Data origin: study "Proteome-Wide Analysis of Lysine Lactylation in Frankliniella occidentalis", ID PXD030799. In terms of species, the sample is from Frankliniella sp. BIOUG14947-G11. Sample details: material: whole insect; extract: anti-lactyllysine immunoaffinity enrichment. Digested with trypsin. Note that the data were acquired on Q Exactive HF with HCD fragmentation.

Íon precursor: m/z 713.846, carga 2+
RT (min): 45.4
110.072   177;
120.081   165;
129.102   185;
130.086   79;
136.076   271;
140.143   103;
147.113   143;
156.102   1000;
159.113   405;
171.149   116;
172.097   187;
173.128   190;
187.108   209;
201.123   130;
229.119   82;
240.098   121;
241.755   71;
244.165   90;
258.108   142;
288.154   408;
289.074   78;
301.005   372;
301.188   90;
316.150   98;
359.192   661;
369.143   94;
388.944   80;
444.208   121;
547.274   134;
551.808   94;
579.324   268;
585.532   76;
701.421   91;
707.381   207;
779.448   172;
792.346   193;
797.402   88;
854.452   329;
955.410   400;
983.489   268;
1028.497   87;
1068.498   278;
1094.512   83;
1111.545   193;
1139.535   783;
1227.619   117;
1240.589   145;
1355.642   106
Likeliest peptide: SVEQEFQGFK[+72.0211]R
Est. probability: 90%
Mods: lactylation on K10
Molecular formula: C63H95N17O21
Calculated monoisotopic mass: 1425.6888 Da
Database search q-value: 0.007
Stretches of unproven order: S1-V2, G8-R11
Annotation:
110.072   177 (?);
120.081   165 (imm(F));
129.102   185 (?);
130.086   79 (?);
136.076   271 (?);
140.143   103 (?);
147.113   143 (?);
156.102   1000 (?);
159.113   405 (a2+);
171.149   116 (?);
172.097   187 (?);
173.128   190 (?);
187.108   209 (b2+);
201.123   130 (?);
229.119   82 (?);
240.098   121 (?);
241.755   71 (?);
244.165   90 (?);
258.108   142 (?);
288.154   408 (a3+);
289.074   78 (?);
301.005   372 (?);
301.188   90 (?);
316.150   98 (b3+);
359.192   661 (?);
369.143   94 (?);
388.944   80 (?);
444.208   121 (b4+);
547.274   134 (y8-H2O++);
551.808   94 (?);
579.324   268 (y4+);
585.532   76 (?);
701.421   91 (?);
707.381   207 (y5+);
779.448   172 (?);
792.346   193 (?);
797.402   88 (?);
854.452   329 (y6+);
955.410   400 (?);
983.489   268 (y7+);
1028.497   87 (?);
1068.498   278 (?);
1094.512   83 (?);
1111.545   193 (y8+);
1139.535   783 (?);
1227.619   117 (?);
1240.589   145 (y9+);
1355.642   106 (?)